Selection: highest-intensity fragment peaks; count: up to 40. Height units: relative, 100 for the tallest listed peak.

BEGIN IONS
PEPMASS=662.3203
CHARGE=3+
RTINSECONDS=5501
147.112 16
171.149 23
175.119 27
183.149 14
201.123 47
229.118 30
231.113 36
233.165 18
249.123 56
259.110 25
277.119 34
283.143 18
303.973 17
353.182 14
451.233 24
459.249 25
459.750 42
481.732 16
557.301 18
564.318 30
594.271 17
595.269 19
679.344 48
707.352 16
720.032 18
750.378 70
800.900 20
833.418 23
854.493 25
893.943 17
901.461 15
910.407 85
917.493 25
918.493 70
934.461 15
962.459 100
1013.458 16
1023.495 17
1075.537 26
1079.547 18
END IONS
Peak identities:
y1+: 175.119
y3+: 451.233
y4+: 564.318
y5+: 679.344
y6+: 750.378
y7+: 910.407
y8+: 1023.495
b2+: 201.123
b5+: 557.301
b7+: 833.418
b8+: 962.459
b8++: 481.732
b9+: 1075.537
a8+: 934.461
internal DL: 229.118
internal EF-CO: 249.123
internal EF-H2O: 259.110
internal EF: 277.119
Sequence: VTRAEFEELC[Carbamidomethyl]ADLFER
Estimated probability: 0.99
Chemical formula: C86H133N23O29S | Calculated mass: 1983.9360 Da | Explained intensity: 58% | Bonds covered: 10 of 15 | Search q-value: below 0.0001 | Organism: Bos taurus | Neutral mass: 1983.939 Da | Residues the ladder does not order: V1-T2, R3-E5, F6-E7, F14-E15

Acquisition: The sample under study is from Bos taurus. The sample: material: testes parenchyma. Peptides were produced with trypsin as the protease. Instrument: Q Exactive; fragmentation: HCD.